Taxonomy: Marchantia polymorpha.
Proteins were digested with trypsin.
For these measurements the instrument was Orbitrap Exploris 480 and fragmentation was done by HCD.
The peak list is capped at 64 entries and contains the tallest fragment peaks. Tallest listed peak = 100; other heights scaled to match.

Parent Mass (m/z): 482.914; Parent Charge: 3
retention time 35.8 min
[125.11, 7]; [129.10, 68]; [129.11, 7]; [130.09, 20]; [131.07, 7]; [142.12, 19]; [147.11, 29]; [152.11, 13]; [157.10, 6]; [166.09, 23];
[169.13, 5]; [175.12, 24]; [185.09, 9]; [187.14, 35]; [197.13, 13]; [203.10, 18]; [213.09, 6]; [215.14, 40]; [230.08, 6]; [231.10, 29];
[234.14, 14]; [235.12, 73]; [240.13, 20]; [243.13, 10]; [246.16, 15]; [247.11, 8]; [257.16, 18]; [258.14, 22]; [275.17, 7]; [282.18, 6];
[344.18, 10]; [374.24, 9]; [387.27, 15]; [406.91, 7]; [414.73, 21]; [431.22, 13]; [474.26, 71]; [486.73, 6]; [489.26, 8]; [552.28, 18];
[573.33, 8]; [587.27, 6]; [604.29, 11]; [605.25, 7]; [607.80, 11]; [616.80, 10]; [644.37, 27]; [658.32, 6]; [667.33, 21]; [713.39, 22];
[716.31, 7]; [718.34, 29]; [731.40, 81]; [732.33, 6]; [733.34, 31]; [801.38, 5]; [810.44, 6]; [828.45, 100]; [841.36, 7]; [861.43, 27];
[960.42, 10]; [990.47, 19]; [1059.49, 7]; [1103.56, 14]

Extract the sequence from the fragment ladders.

At charge 3+, a precursor m/z of 482.914 gives a neutral mass of 1445.720 Da.

y ions read from the C-terminal end; the starting point is water plus a proton (19.018):
y1 147.11: +128.09 = K
y2 275.17: +128.06 = Q
y3 374.24: +99.07 = V
y4 489.26: +115.02 = D
y5 604.29: +115.03 = D
y6 733.34: +129.05 = E
y7 861.43: +128.09 = K
y8 990.47: +129.04 = E
y9 1103.56: +113.09 = L/I
Subtract the last y ion from the whole peptide (MH+): 343.17 = an unread stretch

Series: b; read from: N-terminus; start: a proton (1.007):
b2 215.14: +214.13 = a gap (could be L/I + T, in either order)
b3 344.18: +129.04 = E

From these steps alone: {214.13}ELEKEDDVQK. I and L are not distinguished.

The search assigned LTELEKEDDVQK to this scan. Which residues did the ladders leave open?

The gap of 214.13 is LT, calculated 214.132.
Peptide mass: 1445.725 Da (calculated).

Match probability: 0.99
Explained peaks:
129.10 y1-H2O
215.14 b2
187.14 a2
733.34 y6
147.11 y1
861.43 y7
258.14 y2-NH3
667.33 y11++
130.09 y1-NH3
990.47 y8
257.16 y2-H2O
552.28 y9++
1103.56 y9
197.13 b2-H2O
431.22 y7++
607.80 y10-H2O++
604.29 y5
616.80 y10++
344.18 b3
374.24 y3
489.26 y4
275.17 y2
716.31 y6-NH3
486.73 y8-H2O++
658.32 y11-H2O++
587.27 y5-NH3